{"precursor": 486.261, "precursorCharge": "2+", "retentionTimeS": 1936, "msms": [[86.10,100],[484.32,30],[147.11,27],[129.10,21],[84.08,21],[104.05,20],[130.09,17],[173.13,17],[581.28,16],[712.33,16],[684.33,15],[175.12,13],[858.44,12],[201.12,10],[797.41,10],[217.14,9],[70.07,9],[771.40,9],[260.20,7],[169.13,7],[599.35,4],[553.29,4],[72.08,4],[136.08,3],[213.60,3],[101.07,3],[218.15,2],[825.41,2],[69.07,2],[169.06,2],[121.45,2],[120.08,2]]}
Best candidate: LSGDDPLVR
Estimated probability: 90%
PTMs: none | Elemental formula: C41H70N12O15 | Cleavages seen: 5 of 8 | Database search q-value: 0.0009
Assigned peaks: L/I immonium = 86.10, y4 = 484.32, a2 = 173.13, y1 = 175.12, y8 = 858.44, b2 = 201.12, b8 = 797.41, P immonium = 70.07, y7 = 771.40, y5 = 599.35, V immonium = 72.08

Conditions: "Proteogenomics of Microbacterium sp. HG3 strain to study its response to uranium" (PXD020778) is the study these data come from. Sample origin: Microbacterium sp. Sample conditions: strain: HG3. enzyme=trypsin. MS used: Q Exactive HF.